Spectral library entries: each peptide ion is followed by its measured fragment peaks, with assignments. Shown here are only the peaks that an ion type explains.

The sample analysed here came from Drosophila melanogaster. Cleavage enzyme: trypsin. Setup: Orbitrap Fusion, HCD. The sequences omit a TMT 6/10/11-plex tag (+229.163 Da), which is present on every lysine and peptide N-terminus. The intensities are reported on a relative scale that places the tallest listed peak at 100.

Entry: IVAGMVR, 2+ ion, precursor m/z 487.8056
158.092,10[y1-NH3] 175.119,46[y1] 228.134,4[VAG internal] 230.170,66[tag ion] 257.161,14[y2-NH3] 260.106,4[AGM internal] 274.187,3[y2] 288.137,2[GMV internal]
315.259,17[a1] 343.254,24[b1] 359.175,7[VAGM internal] 388.201,4[y3-NH3] 405.228,2[y3] 414.328,3[a2] 442.323,15[b2] 445.223,4[y4-NH3]
462.249,6[y4] 478.800,2[parent-H2O++] 513.360,13[b3] 516.260,4[y5-NH3] 533.286,12[y5] 542.386,8[a4] 570.381,100[b4] 615.329,3[y6-NH3]
632.355,33[y6] 673.427,20[a5] 701.422,45[b5] 772.497,2[a6] 800.491,5[b6]
Probability: 99%

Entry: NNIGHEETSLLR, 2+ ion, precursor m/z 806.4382
158.092,9[y1-NH3] 175.119,76[y1] 195.088,6[GH internal] 230.170,100[tag ion] 267.109,5[HE internal] 271.176,12[y2-NH3] 288.203,11[y2] 316.218,18[a1]
324.130,6[GHE internal] 344.213,46[b1] 384.260,4[y3-NH3] 401.286,7[y3] 430.261,28[a2] 447.735,35[b6++] 453.173,4[GHEE internal] 458.256,84[b2]
488.319,13[y4] 512.256,44[b7++] 543.345,41[a3] 553.775,24[b8-H2O++] 562.780,20[b8++] 571.339,40[b3] 589.366,42[y5] 597.291,44[b9-H2O++]
606.296,16[b9++] 628.361,45[b4] 653.833,11[b10-H2O++] 700.398,4[y6-H2O] 718.409,33[y6] 737.425,18[a5] 765.420,30[b5] 797.432,18[parent-H2O++]
797.924,53[parent-NH3++] 847.452,22[y7] 866.467,7[a6] 894.463,26[b6] 984.510,24[y8] 995.510,4[a7] 1006.487,4[b7-NH3] 1023.506,21[b7]
1041.532,82[y9] 1124.554,5[b8] 1154.615,26[y10] 1193.574,7[b9-H2O] 1211.584,8[b9] 1251.631,11[y11-NH3] 1268.658,25[y11] 1296.676,5[a10]
1306.659,6[b10-H2O] 1324.671,8[b10]
Probability: 99%